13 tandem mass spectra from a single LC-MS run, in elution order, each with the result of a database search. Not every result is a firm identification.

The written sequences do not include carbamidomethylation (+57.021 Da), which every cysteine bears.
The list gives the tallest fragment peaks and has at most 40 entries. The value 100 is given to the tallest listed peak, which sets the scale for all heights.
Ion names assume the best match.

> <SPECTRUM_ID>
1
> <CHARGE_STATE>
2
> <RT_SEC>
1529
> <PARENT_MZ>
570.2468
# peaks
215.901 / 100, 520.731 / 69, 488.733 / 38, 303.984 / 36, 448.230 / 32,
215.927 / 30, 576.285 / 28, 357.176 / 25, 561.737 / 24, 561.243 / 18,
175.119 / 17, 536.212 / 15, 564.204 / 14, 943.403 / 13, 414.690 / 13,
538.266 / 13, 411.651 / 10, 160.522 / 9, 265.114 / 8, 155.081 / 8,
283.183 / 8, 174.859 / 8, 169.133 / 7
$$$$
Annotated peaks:
175.12  y1
448.23  y3
576.29  y4
357.18  y5++
414.69  y6++
564.20  b5
155.08  a2
536.21  a5
561.24  precursor-H2O++
561.74  precursor-NH3++
Peptide call: [Gln->pyro-Glu]-QAEDHQSWR
How sure: highly likely
From protein: Solute carrier family 12 member 5 isoform X1 (slc12a5a, A0AC58JWE2)
Location: 803-811

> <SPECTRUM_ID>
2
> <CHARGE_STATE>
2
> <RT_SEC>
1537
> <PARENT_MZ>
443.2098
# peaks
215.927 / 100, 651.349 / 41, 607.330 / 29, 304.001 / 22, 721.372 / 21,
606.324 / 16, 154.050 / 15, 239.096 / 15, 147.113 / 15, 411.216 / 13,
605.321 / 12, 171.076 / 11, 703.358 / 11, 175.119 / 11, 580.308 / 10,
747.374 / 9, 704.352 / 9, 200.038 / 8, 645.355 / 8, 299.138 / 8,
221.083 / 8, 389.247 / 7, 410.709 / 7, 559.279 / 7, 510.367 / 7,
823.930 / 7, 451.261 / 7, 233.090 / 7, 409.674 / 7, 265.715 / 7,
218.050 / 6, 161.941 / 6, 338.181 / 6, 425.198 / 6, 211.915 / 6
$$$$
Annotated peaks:
175.12  y1
338.18  y2
451.26  y3
580.31  y4
651.35  y5
171.08  b2-CH4SO
Peptide call: SM[Oxidation]AELYR
How sure: highly likely
From protein: Tax1-binding protein 1 homolog B (tax1bp1b, Q6P132)
Location: 393-399

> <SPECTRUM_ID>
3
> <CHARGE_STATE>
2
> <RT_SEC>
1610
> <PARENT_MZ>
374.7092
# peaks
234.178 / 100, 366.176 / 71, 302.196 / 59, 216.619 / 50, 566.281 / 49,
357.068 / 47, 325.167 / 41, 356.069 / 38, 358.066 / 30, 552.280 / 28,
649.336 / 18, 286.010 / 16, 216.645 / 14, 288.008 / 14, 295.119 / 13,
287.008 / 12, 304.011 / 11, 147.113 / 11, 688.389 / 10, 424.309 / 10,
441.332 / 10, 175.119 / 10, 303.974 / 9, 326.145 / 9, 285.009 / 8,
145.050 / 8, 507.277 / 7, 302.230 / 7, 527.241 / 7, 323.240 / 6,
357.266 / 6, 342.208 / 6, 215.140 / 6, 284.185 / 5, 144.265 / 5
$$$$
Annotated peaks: no ion series assigned
Peptide call: no confident match

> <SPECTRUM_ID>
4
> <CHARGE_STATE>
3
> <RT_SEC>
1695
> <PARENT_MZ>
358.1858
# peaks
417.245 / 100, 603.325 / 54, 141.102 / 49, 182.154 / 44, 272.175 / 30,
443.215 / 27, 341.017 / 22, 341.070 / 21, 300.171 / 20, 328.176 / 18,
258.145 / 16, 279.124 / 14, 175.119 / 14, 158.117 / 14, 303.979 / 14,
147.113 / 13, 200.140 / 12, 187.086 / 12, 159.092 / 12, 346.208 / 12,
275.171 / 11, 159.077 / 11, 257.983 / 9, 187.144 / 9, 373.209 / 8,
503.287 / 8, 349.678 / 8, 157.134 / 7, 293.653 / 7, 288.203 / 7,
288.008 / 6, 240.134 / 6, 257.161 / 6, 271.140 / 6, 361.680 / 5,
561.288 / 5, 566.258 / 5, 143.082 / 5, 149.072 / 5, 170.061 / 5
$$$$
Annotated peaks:
147.11  y1
373.21  y3
561.29  y5
349.68  y6++
258.15  y2-H2O
Peptide call: FNLHSTPEK
How sure: more likely than not

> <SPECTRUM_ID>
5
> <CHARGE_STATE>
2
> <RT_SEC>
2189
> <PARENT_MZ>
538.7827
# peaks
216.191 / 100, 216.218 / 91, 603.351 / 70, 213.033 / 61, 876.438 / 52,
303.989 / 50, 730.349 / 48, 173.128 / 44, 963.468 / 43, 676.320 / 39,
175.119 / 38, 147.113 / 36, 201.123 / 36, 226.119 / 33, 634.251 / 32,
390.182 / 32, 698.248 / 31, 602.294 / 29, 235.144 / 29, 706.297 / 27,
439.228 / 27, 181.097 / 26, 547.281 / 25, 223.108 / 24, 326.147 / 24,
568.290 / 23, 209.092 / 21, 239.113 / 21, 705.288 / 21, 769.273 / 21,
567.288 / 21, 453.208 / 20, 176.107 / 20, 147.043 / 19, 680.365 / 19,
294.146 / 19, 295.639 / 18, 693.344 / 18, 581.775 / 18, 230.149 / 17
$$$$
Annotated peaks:
175.12  y1
547.28  y5
676.32  y6
876.44  y8
963.47  y9
201.12  b2
173.13  a2
Peptide call: ISSLEADVSR
How sure: highly likely
From protein: ELKS/RAB6-interacting/CAST family member 1a (erc1a, A0A0R4IEU4)
Location: 702-711

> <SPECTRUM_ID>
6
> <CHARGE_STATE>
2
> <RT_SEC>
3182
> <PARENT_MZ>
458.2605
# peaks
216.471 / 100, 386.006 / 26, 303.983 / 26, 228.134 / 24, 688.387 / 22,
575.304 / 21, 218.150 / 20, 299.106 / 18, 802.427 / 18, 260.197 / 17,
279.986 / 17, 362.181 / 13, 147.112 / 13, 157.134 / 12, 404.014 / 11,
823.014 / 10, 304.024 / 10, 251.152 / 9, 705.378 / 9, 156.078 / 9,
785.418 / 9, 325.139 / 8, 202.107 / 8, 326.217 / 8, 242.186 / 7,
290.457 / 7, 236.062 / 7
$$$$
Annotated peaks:
147.11  y1
218.15  y2
575.30  y5
688.39  y6
802.43  y7
228.13  b2
Peptide call: INLLEDAK
How sure: highly likely
From protein: Moesin b (msnb, E7F638)
Location: 426-433

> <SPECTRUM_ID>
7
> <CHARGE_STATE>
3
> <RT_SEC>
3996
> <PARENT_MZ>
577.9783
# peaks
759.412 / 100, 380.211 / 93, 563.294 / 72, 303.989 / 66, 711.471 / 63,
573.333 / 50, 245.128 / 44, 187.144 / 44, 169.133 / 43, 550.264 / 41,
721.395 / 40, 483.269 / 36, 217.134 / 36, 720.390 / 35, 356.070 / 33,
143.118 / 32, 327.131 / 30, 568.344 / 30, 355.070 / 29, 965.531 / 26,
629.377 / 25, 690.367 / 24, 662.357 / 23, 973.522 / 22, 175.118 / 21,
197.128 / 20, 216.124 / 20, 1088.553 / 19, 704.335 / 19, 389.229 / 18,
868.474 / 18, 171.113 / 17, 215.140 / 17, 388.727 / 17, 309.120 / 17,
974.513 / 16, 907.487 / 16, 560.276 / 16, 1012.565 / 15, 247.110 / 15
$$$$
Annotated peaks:
175.12  y1
563.29  y4
662.36  y5
759.41  y6
380.21  y6++
1012.57  y9
171.11  b2
973.52  b10
143.12  a2
550.26  internal-PSLHD
Peptide call: GLPSLHDPGVPVYQPR
How sure: highly likely
From protein: Choline dehydrogenase (chdh, E7EY13)
Location: 567-582

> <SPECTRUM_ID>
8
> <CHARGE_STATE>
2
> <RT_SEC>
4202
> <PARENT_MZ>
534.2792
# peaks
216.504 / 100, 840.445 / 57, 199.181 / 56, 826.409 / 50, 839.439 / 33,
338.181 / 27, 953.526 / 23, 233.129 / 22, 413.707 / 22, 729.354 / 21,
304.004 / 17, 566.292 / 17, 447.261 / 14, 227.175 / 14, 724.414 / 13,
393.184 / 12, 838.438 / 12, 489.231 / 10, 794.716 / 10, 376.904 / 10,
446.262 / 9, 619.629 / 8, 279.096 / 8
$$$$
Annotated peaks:
338.18  y2
566.29  y4
729.35  y5
826.41  y6
413.71  y6++
489.23  internal-PYLD
Peptide call: AGIPYLDYR
How sure: highly likely
From protein: Plexin-A2 (plxna2, A0AC58IM67)
Location: 1318-1326

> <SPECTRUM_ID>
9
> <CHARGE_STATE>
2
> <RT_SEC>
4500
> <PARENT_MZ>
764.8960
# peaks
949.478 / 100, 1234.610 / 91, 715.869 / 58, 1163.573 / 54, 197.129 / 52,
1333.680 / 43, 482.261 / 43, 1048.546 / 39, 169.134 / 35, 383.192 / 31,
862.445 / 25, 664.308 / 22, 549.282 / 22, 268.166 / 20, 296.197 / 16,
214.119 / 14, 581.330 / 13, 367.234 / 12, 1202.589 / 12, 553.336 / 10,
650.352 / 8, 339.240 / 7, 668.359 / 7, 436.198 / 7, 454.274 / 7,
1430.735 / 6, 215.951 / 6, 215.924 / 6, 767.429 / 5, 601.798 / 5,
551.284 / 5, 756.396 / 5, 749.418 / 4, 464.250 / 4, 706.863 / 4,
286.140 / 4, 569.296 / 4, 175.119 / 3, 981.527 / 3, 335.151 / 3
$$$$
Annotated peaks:
1202.59  y11
601.80  y11++
214.12  b2
706.86  y13-NH3++
756.40  precursor-NH3++
Peptide call: VNIPDLSDVNSIDK
How sure: less likely
Probable second peptide in the scan: VPVADVSVVDLTCR (2+), giving y1 175.12, b2 197.13, b3 296.20, y2 335.15, b4 367.23, y3 436.20, b5 482.26, y4 549.28, b6 581.33, y5 664.31, b7 668.36, b8 767.43, y7 862.45, y8 949.48, b10 981.53, y9 1048.55, y10 1163.57, y11 1234.61, y12 1333.68, y13 1430.74

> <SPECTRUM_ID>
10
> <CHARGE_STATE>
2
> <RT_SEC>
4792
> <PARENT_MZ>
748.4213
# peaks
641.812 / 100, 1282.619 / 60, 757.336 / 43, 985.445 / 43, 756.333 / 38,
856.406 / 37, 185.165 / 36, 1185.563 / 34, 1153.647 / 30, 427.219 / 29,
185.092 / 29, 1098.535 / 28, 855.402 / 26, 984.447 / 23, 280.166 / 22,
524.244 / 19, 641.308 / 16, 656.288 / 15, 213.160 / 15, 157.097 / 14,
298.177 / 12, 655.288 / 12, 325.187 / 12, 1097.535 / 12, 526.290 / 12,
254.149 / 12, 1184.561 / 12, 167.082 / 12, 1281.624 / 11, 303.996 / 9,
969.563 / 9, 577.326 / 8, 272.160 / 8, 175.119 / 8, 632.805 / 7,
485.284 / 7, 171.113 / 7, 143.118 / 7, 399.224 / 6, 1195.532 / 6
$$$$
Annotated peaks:
969.56  y9
485.28  y9++
1153.65  y11
577.33  y11++
171.11  b2
272.16  b3
254.15  b3-H2O
325.19  b4-H2O
143.12  a2
Peptide call: AVTAPSPLVDDVLAK
How sure: more likely than not
Probable second peptide in the scan: VLPSLEVTMGYER (2+), giving y1 175.12, b2 213.16, y4 524.24, y5 655.29, y6 756.33, y7 855.40, y8 984.45, y9 1097.54, y10 1184.56

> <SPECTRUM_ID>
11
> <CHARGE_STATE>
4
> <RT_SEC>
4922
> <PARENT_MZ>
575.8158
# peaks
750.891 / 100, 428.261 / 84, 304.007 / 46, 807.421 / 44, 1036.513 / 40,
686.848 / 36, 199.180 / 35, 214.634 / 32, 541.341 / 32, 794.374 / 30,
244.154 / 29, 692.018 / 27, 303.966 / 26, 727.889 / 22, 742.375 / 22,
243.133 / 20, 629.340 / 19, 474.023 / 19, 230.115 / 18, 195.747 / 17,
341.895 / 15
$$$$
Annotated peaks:
428.26  y4
214.63  y4++
541.34  y5
230.12  b2
Peptide call: TQIFIPHSHVEEELVLPVGR
How sure: about even

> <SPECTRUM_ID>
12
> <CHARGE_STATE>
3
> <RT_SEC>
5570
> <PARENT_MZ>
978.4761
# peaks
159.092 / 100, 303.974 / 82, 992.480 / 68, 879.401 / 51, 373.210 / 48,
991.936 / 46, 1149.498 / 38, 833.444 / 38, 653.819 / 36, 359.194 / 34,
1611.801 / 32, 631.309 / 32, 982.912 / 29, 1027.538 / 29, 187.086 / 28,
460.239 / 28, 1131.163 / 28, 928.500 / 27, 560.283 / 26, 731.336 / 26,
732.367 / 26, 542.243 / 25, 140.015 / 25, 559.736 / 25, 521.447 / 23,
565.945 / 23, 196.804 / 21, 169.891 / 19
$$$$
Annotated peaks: no ion series assigned
Peptide call: unassigned

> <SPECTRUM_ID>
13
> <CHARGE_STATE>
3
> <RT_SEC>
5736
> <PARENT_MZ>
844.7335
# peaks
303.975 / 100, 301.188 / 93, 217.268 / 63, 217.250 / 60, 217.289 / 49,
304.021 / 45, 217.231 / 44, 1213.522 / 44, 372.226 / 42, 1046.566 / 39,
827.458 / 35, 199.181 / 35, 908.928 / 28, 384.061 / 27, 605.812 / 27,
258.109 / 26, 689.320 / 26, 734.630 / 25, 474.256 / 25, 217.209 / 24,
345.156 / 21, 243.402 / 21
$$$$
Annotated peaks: no ion series assigned
Peptide call: unidentified

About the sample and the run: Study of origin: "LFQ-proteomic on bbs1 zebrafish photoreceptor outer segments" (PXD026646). Sample organism: Danio rerio. Sample conditions: material: photoreceptor outer segments (retina); genotype: bbs1 knockout; time: adult, 5 months; extract: sucrose gradient enriched outer segments. Digestion enzyme: trypsin. Recorded with HCD fragmentation (instrument: Q Exactive HF).